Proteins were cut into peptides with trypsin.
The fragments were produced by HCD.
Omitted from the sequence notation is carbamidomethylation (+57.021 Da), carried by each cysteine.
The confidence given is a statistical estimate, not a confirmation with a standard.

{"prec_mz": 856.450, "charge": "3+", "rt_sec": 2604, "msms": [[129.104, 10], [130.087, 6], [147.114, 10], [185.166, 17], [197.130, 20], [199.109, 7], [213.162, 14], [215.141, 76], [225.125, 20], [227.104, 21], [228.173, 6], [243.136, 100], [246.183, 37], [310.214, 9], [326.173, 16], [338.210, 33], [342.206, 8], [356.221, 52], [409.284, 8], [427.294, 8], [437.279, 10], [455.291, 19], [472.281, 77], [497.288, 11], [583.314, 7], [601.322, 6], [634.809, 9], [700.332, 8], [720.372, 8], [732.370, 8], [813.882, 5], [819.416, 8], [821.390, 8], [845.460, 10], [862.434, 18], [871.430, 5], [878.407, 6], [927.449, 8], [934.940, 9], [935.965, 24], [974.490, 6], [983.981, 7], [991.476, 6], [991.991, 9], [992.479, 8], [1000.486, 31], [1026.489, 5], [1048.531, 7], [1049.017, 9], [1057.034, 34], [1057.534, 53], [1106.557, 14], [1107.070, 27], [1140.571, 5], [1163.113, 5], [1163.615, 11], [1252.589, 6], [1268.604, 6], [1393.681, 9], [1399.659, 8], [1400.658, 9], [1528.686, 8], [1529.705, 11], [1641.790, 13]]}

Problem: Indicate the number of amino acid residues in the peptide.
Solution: Number of residues: 22.

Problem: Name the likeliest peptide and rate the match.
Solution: {"ELLVIEFSSRPGQHELMEPEVK": "99%"}

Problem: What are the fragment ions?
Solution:
- 129.10: y1-H2O
- 130.09: y1-NH3
- 147.11: y1
- 185.17: LV-CO internal
- 199.11: EP-CO internal
- 213.16: LV internal
- 215.14: a2
- 225.13: b2-H2O
- 227.10: EP internal
- 228.17: y2-H2O
- 243.14: b2
- 246.18: y2
- 326.17: PEV internal
- 338.21: b3-H2O
- 342.21: VIE internal
- 356.22: b3
- 427.29: a4
- 437.28: b4-H2O
- 455.29: b4
- 472.28: y4
- 583.31: y5-H2O
- 601.32: y5
- 732.37: y6
- 845.46: y7
- 862.43: y15++
- 927.45: y16-NH3++
- 935.97: y16++
- 974.49: y8
- 991.48: y17-H2O++
- 991.99: y17-NH3++
- 1000.49: y17++
- 1048.53: b18++
- 1057.03: y18++
- 1057.53: y18++ M+1
- 1106.56: y19++
- 1163.11: y20++
- 1163.62: y20++ M+1
- 1393.68: y12